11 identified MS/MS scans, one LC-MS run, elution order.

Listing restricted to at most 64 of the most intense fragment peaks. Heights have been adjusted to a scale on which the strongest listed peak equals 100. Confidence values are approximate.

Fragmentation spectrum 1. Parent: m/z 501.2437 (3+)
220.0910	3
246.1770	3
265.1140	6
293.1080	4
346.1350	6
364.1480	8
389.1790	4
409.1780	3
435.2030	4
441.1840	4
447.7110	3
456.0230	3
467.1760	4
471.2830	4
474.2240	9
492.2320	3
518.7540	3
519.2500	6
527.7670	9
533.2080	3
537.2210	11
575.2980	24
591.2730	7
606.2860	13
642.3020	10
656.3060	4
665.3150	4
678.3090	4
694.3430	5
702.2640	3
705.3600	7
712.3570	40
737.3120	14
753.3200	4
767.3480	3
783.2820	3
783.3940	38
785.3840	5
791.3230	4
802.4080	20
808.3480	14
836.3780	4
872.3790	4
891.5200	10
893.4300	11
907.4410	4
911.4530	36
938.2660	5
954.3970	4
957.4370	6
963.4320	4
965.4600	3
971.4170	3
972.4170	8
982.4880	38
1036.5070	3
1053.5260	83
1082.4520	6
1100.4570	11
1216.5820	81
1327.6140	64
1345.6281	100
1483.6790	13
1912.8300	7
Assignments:
y_12: 1345.63
y_10: 1053.53
y_11: 1216.58
y_12-H2O: 1327.61
y_6: 712.36
y_9: 982.49
y_7: 783.39
y_8: 911.45
y_5: 575.30
EYA internal: 364.15
b_6: 591.27
EYA-H2O internal: 346.14
y_6-H2O: 694.34
b_13++: 678.31
y_2: 246.18
y_10-NH3++: 518.75
y_10-NH3: 1036.51
y_9-NH3: 965.46
y_8-NH3++: 447.71
AHEA internal: 409.18
Matches: {"GVEYAAQAHEAEVK": "very strong, 99%"}
Monoisotopic mass: 1500.7209 Da
Bond coverage: 10 of 13

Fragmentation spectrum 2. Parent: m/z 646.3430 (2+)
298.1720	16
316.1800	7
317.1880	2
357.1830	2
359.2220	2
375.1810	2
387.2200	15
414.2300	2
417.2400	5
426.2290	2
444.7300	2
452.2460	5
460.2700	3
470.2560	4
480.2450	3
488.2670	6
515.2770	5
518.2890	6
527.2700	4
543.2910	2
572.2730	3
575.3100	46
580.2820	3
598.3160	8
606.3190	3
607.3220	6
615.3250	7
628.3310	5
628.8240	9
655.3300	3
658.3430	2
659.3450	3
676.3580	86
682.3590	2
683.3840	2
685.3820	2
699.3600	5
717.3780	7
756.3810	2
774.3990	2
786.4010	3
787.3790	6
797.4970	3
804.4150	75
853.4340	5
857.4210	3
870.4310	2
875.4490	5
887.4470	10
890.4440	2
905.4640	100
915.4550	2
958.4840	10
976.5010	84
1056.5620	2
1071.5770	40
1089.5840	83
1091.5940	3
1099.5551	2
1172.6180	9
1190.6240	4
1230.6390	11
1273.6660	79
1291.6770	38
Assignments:
y_8: 905.46
y_6: 676.36
y_9: 976.50
y_10: 1089.58
y_7: 804.42
y_5: 575.31
y_10-H2O: 1071.58
precursor: 1291.68
b_3-H2O: 298.17
b_4: 387.22
y_9-H2O: 958.48
y_8-H2O: 887.45
y_11-H2O: 1172.62
b_6-H2O: 598.32
b_7: 717.38
b_3: 316.18
y_7-NH3: 787.38
b_5: 488.27
y_4: 518.29
b_7-H2O: 699.36
b_9: 875.45
y_3: 417.24
b_5-H2O: 470.26
y_11: 1190.62
y_9-NH3++: 480.25
a_5: 460.27
y_7-H2O: 786.40
b_9-H2O: 857.42
LATQ internal: 414.23
b_11-H2O: 1099.56
b_8: 774.40
b_8-H2O: 756.38
y_6-H2O: 658.34
Matches: {"TTLATQTGTLER": "very strong, 99%"}
Monoisotopic mass: 1290.6779 Da
Bond coverage: 9 of 11

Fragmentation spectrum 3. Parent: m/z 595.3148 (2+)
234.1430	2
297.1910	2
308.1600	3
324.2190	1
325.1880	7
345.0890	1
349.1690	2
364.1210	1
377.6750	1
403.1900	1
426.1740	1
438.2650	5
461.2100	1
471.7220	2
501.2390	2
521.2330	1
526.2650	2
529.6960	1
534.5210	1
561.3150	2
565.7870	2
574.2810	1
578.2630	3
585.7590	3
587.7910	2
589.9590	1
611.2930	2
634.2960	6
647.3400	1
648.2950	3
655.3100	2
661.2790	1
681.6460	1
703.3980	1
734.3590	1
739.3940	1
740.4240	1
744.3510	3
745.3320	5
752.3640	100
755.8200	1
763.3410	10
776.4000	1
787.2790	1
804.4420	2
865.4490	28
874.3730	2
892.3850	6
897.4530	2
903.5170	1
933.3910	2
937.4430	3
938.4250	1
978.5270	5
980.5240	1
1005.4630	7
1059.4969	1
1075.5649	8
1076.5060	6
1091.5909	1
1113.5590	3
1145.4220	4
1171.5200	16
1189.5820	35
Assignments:
y_6: 752.36
y_7: 865.45
y_9: 1075.56
b_3: 325.19
b_4: 438.27
y_8: 978.53
b_3-NH3: 308.16
y_5: 655.31
a_3: 297.19
y_4: 526.27
y_6-H2O: 734.36
b_6-NH3: 647.34
Matches: {"NPLLPEVHDR": "very strong, 99%"}
Monoisotopic mass: 1188.6251 Da
Bond coverage: 6 of 9

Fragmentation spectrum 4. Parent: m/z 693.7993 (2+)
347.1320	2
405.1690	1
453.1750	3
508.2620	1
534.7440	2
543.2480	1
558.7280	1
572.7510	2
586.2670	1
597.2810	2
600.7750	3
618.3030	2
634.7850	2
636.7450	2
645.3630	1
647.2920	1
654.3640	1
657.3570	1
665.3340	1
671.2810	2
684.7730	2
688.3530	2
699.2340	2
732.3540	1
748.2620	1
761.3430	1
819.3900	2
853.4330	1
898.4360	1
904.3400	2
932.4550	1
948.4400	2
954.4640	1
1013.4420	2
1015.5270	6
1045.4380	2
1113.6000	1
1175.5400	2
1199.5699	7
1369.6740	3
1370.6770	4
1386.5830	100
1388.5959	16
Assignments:
precursor: 1386.58
y_10++: 600.78
y_7: 819.39
b_6: 699.23
y_6: 688.35
y_9-NH3++: 534.74
y_8: 948.44
y_9++: 543.25
Matches: {"DADHEMEEVVGR": "strong, 90%"}
Monoisotopic mass: 1385.5881 Da
Bond coverage: 5 of 11

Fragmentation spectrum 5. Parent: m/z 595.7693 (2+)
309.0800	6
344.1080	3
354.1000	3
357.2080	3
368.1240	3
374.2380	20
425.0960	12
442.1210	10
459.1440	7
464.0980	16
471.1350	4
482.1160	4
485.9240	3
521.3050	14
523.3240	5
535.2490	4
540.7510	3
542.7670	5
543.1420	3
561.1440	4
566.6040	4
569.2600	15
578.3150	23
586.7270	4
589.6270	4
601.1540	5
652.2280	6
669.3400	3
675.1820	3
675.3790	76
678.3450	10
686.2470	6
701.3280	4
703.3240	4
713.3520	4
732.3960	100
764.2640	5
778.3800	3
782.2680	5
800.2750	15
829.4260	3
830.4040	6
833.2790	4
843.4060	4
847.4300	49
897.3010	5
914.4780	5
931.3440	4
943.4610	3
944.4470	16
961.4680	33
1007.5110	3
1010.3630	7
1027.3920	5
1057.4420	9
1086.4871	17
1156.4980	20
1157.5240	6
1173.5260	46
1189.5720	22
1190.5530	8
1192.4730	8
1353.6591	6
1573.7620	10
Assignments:
y_7: 732.40
y_6: 675.38
y_8: 847.43
y_9: 961.47
y_3: 374.24
y_9-NH3: 944.45
b_8-NH3: 800.28
y_4: 521.31
b_4-NH3: 442.12
b_4: 459.14
y_8-NH3: 830.40
b_7-H2O: 652.23
b_9: 931.34
y_3-NH3: 357.21
y_9-H2O: 943.46
Matches: {"DNNDGPGFNIK": "very strong, 99%"}
Monoisotopic mass: 1189.5364 Da
Bond coverage: 7 of 10

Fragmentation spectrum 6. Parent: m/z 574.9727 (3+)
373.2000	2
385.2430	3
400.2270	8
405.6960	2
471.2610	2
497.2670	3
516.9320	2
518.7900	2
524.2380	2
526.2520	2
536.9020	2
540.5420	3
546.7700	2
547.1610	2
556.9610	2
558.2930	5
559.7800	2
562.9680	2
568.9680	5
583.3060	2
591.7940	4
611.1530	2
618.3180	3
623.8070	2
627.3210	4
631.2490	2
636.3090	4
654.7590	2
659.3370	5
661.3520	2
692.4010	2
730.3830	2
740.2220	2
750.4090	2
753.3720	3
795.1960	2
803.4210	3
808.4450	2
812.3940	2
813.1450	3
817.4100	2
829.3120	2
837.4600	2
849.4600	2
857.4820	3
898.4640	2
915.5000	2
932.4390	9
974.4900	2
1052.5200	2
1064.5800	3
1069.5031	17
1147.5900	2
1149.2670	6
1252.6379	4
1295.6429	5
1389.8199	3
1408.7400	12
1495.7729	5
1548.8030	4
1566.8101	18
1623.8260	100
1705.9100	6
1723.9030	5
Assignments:
y_17: 1623.83
y_16: 1566.81
y_11: 1069.50
y_14: 1408.74
y_10: 932.44
y_4: 400.23
y_7: 659.34
y_6: 558.29
precursor-H2O+++: 568.97
y_15: 1495.77
y_13: 1295.64
y_12++: 591.79
b_17: 1548.80
b_13: 1252.64
ASLL internal: 385.24
b_11: 1064.58
y_17-H2O++: 803.42
b_10++: 497.27
y_5: 471.26
y_11-H2O++: 526.25
y_9: 817.41
y_8: 730.38
b_12-H2O: 1147.59
b_12++: 583.31
Matches: {"VGASLLLHDSATSAGAPR": "very strong, 99%"}
Monoisotopic mass: 1721.9060 Da
Bond coverage: 15 of 17

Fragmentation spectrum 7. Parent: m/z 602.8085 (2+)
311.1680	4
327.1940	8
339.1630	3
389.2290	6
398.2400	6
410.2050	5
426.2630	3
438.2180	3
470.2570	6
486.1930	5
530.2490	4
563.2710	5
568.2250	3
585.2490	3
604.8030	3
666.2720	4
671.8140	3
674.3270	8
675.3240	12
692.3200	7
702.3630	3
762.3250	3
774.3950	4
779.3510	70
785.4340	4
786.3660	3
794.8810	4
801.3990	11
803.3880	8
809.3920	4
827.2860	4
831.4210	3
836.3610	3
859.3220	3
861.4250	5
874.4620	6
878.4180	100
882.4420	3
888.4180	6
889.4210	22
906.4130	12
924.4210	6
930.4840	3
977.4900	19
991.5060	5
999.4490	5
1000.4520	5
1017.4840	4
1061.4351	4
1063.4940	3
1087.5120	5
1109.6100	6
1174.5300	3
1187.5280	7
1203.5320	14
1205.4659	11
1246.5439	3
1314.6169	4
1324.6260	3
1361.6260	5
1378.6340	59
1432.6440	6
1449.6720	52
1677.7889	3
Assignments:
y_7: 878.42
y_6: 779.35
y_8: 977.49
y_5: 692.32
y_6-NH3: 762.33
b_5: 426.26
Matches: {"GGLVVSETWEK": "strong, 90%"}
Monoisotopic mass: 1203.6136 Da
Bond coverage: 4 of 10

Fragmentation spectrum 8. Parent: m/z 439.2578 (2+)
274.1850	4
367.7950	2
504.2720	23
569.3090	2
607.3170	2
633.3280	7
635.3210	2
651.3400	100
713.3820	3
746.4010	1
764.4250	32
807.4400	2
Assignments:
y_5: 651.34
y_6: 764.43
y_4: 504.27
y_5-H2O: 633.33
y_2: 274.19
Matches: {"LLFTEVR": "very strong, 99%"}
Monoisotopic mass: 876.5069 Da
Bond coverage: 4 of 6

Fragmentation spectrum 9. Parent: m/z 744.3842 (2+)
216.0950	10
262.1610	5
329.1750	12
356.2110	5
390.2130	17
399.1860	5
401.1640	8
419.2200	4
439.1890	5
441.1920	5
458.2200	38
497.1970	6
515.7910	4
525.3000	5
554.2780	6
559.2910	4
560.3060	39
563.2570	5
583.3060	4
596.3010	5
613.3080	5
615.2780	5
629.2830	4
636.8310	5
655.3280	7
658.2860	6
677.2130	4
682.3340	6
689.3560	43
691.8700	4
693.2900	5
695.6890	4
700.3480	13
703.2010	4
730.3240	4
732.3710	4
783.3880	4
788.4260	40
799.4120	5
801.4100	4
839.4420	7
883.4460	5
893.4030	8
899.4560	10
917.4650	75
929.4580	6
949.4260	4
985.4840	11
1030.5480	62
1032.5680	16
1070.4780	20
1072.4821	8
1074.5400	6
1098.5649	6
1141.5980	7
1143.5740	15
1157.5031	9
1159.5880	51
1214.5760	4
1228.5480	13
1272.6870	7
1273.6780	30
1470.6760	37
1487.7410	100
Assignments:
y_8: 917.47
y_9: 1030.55
y_10: 1159.59
y_6: 689.36
y_7: 788.43
y_5: 560.31
b_4: 458.22
y_3: 390.21
b_6: 700.35
b_9: 985.48
b_2: 216.10
y_8-H2O: 899.46
y_10-H2O: 1141.60
y_11: 1272.69
b_5-NH3: 554.28
b_6-H2O: 682.33
b_10: 1098.56
b_7: 799.41
y_11++: 636.83
b_4-NH3: 441.19
y_12-H2O++: 691.87
Matches: {"SQLEIEVEGLSQR": "very strong, 99%"}
Monoisotopic mass: 1486.7627 Da
Bond coverage: 9 of 12

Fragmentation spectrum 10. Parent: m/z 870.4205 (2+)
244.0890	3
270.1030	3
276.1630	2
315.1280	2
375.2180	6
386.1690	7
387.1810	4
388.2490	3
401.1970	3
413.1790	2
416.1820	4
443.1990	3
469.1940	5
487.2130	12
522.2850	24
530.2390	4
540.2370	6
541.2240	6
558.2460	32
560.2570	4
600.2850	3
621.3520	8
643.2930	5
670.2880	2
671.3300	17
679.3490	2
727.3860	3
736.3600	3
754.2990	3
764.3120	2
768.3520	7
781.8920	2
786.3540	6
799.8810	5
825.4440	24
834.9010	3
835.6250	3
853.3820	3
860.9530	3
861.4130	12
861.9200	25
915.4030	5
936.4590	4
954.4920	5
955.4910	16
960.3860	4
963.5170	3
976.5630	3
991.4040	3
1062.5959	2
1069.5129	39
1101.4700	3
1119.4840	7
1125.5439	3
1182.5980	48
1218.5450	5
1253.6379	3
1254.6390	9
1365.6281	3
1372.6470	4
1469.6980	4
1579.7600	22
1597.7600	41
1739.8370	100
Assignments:
precursor: 1739.84
y_10: 1182.60
y_14: 1597.76
y_9: 1069.51
b_6: 558.25
precursor-NH3++: 861.92
y_4: 522.29
y_7: 825.44
y_14-H2O: 1579.76
b_7: 671.33
precursor-H2O++: 861.41
b_5: 487.21
y_5: 621.35
b_4: 386.17
b_8-H2O: 768.35
b_11: 1119.48
b_6-NH3: 541.22
b_6-H2O: 540.24
b_8: 786.35
y_3: 375.22
b_12: 1218.55
y_8: 954.49
b_9: 915.40
b_5-H2O: 469.19
y_13: 1469.70
y_8-H2O: 936.46
b_13: 1365.63
b_11-H2O: 1101.47
y_15++: 834.90
QD internal: 244.09
y_11: 1253.64
DTAL internal: 401.20
AQD internal: 315.13
Matches: {"AAQDTALDEGFVFVEK": "very strong, 99%"}
Monoisotopic mass: 1738.8414 Da
Bond coverage: 12 of 15

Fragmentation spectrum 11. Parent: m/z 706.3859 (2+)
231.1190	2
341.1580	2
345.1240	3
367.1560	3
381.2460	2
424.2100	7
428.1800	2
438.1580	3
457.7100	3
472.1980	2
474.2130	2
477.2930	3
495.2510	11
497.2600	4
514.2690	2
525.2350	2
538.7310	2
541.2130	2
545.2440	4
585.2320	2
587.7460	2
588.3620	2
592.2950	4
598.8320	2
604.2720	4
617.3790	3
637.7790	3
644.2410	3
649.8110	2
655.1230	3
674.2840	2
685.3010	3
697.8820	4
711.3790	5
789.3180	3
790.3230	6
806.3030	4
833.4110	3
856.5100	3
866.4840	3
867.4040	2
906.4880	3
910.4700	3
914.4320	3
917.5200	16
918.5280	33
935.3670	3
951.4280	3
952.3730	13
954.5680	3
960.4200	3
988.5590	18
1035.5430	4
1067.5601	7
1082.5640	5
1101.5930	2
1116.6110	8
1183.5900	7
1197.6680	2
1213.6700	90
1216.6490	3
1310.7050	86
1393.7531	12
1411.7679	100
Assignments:
precursor: 1411.77
y_11: 1213.67
y_12: 1310.71
y_9: 988.56
y_8: 917.52
b_5: 495.25
y_10: 1116.61
b_4: 424.21
b_6: 592.30
precursor-NH3++: 697.88
y_11-NH3++: 598.83
Matches: {"TPPQAPGFLGWIK": "strong, 90%"}
Monoisotopic mass: 1410.7660 Da
Bond coverage: 6 of 12

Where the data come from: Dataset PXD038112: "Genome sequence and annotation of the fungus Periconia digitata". The sample derives from Periconia digitata. Proteomic data were generated to support genome annotation of the fungus Periconia digitata, grown in several liquid media. Mycelium proteins were extracted sequentially with different buffers and analysed by LC-MS/MS. Experimental condition: strain: Y3 (CNCM I-4278); material: mycelium. Protease used: trypsin. Measurements were performed with timsTOF Pro as the instrument.